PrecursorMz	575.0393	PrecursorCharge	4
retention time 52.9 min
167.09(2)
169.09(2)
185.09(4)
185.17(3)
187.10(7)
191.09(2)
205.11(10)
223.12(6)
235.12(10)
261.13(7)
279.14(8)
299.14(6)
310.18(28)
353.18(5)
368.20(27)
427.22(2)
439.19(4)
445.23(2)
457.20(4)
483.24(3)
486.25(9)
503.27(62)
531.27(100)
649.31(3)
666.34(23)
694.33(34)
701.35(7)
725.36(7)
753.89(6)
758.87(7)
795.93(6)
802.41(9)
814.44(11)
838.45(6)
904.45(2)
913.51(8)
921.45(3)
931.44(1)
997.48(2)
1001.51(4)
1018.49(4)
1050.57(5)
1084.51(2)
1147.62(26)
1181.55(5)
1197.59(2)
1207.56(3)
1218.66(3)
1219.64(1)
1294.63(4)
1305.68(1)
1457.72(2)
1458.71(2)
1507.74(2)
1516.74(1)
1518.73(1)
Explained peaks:
PS internal 185.09
PH internal 235.12
PSN internal 299.14
y2+ 310.18
b3+ 368.20
y16++++ 483.24
a4+ 503.27
b4+ 531.27
a5+ 666.34
b5+ 694.33
y5+ 701.35
PHVIDY internal 725.36
y13++ 753.89
y14++ 802.41
y6+ 814.44
y7+ 913.51
y8+ 1050.57
y9+ 1147.62
y10+ 1218.66
y11+ 1305.68
Ranked matches:
#1 RPNYYPSNSAPHVIDYIYK (prob. 99%)
Modified residues: none
Calculated monoisotopic mass: 2296.1277 Da
Intensity explained: 73%
Backbone bonds with an ion: 12 of 18
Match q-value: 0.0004
Source protein: Lysine-rich membrane-associated PHISTb protein (PF3D7_0532400, Q8I3F0)
Precursor neutral mass: 2296.128 Da
Order taken from the database: R1-N3, S7-N8, D15-I17, Y18-K19

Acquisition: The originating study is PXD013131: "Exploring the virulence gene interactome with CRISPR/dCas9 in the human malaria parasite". The biological source of the sample is Plasmodium falciparum 3D7. Sample conditions: strain: 3D7. Enzymatic digestion was performed using trypsin. How were the spectra acquired? On Q Exactive HF-X, using HCD.